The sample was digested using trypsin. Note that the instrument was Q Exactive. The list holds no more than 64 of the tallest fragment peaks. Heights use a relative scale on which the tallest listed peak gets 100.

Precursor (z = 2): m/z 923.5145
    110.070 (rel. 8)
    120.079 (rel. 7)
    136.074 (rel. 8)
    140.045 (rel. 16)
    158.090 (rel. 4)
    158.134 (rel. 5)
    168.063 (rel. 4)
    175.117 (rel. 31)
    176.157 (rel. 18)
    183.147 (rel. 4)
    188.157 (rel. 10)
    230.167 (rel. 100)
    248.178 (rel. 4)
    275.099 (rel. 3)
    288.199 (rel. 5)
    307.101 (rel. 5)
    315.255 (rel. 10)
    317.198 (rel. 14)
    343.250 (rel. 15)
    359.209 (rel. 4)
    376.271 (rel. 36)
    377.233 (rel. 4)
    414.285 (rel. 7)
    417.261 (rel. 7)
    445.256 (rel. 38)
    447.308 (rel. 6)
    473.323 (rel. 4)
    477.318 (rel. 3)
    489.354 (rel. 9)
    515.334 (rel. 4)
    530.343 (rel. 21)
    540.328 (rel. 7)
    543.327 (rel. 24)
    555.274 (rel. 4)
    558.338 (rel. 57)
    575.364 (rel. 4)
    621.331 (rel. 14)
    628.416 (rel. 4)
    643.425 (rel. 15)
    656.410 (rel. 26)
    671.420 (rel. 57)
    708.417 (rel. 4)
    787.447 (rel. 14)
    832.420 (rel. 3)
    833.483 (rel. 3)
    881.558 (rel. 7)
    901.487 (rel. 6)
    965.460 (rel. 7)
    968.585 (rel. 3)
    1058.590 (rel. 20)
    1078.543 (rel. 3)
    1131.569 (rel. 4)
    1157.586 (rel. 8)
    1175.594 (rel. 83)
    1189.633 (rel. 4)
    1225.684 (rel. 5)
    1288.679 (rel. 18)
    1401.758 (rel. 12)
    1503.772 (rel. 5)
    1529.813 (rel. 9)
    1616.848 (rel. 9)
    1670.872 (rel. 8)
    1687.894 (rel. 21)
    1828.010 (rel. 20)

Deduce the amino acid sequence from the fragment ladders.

Precursor m/z = 923.5145, charge = 2+, neutral mass = 1845.014 Da.

Here is the y series, read from the C-terminus and starting from water plus a proton (19.018):
y1 175.117: +156.099 = R
y2 288.199: +113.082 = L/I
y ion 621.331: +333.132 = perhaps F + W, or M(+15.99) + W (order unknown)
y ion 965.460: +344.129 = a gap that this step does not resolve
y ion 1078.543: +113.083 = L/I
y ion 1175.594: +97.051 = P
y ion 1288.679: +113.085 = L/I
y ion 1401.758: +113.079 = L/I
y ion 1529.813: +128.055 = Q
MH+ minus the last y ion: 316.21 = S with the terminal +229.16

b series, read from the N-terminus, beginning at a proton (1.007):
b1 317.198: +316.191 = S with the terminal +229.16
b2 445.256: +128.058 = Q
b3 558.338: +113.082 = L/I
b4 671.420: +113.082 = L/I
b6 881.558: +210.138 = perhaps L/I + P (order unknown)
b7 968.585: +87.027 = S
b9 1225.684: +257.099 = perhaps A + W, or C(+57.02) + P, or E + Q (order unknown)

What the steps support is [TMT6plex]-SQLLPLS[gap 257.099][gap 333.132]LR; they leave the rest open. I and L are not distinguished.

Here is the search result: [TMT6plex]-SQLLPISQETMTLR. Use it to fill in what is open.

257.099: QE, 257.101 by calculation
333.132: TMT, 333.136 by calculation
Its calculated mass is 1845.023 Da, and the precursor gives 1845.014.

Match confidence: 99%
Matched peaks:
* 175.117 = y1+
* 288.199 = y2+
* 621.331 = y5+
* 965.460 = y8+
* 1078.543 = y9+
* 1175.594 = y10+
* 1288.679 = y11+
* 1401.758 = y12+
* 1529.813 = y13+
* 317.198 = b1+
* 445.256 = b2+
* 558.338 = b3+
* 671.420 = b4+
* 881.558 = b6+
* 968.585 = b7+
* 1225.684 = b9+
* 158.090 = y1-NH3+
* 1157.586 = y10-H2O+
* 540.328 = b3-H2O+
* 417.261 = a2+
* 530.343 = a3+
* 643.425 = a4+
* 555.274 = PISQE internal
* 230.167 = tag ion